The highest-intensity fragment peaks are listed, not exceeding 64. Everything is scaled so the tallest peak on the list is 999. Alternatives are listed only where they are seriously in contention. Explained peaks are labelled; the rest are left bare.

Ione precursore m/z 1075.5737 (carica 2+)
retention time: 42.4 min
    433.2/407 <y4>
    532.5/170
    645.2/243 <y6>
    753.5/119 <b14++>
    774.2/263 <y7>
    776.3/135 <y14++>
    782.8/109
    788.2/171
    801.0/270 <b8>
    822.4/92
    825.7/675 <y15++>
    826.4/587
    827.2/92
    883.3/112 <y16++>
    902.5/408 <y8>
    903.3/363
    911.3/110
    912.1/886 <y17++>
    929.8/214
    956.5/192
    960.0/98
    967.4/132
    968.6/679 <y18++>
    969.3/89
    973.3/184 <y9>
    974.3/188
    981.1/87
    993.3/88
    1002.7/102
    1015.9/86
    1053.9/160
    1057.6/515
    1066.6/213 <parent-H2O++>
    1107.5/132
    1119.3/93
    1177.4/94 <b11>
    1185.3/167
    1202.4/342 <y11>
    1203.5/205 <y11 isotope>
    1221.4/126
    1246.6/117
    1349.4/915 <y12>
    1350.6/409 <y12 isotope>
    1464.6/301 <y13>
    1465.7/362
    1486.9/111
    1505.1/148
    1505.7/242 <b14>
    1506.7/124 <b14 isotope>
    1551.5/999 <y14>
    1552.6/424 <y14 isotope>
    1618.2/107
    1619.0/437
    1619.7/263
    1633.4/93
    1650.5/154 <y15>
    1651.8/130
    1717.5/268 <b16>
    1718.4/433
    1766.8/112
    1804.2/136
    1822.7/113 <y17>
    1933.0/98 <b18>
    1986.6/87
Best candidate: TLLGDVSDFQTAKEIVSQAK (secure)
Molecular formula: C94H156N24O33 | Calculated monoisotopic mass: 2149.1267 Da | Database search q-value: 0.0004 | Species: Trichococcus patagoniensis

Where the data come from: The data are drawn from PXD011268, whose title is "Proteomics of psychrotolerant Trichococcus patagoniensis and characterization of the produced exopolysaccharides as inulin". The specimen is from Trichococcus patagoniensis. Sample conditions: strain: DSM 18806T; material: cells; treatment: growth at 30 °C; extract: French press lysate, in-gel tryptic digest; fraction: gel slice c. Proteins were subjected to digestion with trypsin. Tandem mass spectra were obtained on LTQ Orbitrap by means of CID fragmentation. Expect fragment mass errors of up to 0.5 m/z.